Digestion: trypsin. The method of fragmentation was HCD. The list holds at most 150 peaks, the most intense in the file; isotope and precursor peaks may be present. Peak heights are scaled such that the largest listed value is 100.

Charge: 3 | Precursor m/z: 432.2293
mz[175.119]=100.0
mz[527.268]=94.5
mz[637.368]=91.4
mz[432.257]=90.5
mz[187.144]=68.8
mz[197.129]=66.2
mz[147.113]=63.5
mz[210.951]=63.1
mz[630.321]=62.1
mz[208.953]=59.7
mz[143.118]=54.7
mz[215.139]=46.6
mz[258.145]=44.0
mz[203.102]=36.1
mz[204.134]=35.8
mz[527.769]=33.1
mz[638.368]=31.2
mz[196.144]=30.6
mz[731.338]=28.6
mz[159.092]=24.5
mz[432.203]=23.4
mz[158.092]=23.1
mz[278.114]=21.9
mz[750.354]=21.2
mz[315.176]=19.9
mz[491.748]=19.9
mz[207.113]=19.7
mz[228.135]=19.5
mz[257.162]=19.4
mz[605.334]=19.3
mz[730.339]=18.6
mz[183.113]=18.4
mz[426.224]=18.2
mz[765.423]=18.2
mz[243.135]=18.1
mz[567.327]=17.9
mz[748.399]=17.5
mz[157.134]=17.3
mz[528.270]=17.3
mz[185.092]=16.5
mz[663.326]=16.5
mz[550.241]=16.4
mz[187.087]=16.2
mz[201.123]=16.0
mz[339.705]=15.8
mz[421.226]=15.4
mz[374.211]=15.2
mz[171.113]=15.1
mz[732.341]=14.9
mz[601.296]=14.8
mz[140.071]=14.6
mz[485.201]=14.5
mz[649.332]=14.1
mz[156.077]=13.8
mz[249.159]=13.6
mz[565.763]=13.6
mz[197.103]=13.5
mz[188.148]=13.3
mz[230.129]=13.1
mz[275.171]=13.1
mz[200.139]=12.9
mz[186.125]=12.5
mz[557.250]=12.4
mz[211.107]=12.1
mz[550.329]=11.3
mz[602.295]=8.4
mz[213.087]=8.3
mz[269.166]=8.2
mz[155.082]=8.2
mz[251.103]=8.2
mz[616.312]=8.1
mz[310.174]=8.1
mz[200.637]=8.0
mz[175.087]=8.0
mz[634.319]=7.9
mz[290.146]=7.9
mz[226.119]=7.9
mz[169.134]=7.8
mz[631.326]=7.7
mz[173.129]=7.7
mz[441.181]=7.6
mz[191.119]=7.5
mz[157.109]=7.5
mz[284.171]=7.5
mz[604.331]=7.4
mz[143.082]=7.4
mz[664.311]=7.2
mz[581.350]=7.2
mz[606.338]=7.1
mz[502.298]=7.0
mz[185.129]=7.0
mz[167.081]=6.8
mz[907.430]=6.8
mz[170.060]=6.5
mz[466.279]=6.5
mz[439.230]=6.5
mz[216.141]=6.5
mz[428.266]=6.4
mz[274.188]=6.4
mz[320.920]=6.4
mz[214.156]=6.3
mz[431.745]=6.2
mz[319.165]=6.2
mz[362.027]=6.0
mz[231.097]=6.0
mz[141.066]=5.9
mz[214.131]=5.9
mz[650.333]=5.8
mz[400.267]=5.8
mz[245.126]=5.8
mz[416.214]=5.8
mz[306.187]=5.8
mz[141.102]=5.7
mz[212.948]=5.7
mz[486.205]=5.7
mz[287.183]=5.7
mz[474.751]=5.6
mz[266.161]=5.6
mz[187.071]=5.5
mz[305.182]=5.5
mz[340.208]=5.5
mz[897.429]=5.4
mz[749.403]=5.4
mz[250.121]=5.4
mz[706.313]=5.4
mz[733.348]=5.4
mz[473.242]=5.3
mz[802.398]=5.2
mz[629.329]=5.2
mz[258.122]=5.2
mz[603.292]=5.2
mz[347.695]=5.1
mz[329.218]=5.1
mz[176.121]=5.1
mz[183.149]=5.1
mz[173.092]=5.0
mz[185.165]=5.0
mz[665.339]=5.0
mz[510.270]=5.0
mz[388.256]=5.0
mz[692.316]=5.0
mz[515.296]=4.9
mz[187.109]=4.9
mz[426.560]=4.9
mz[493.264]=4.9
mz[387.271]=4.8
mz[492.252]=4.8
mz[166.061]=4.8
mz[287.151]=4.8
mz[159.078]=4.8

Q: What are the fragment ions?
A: 147.113 (y1), 275.171 (y2), 388.256 (y3), 502.298 (y4), 214.131 (b2), 315.176 (b3), 158.092 (b3++), 428.266 (b4), 515.296 (b5), 630.321 (b6), 907.430 (b8), 257.162 (y2-H2O), 258.145 (y2-NH3), 243.135 (y4-NH3++), 197.103 (b2-NH3), 287.183 (a3), 400.267 (a4), 426.224 (prec-H2O+++), 426.560 (prec-H2O+++ isotope), 631.326 (b6 isotope)

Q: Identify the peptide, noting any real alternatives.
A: GRTLSDYNIQK
ID confidence: 0.99
Runners-up: none

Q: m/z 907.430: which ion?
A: mz=907.430; ion=b8; description=the first 8 residues (GRTLSDYN), charge 1+

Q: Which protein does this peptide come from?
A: Polyubiquitin-B (UBB, Q8MKD1), residues 53 to 63; it is shared, with other genes numbering 6.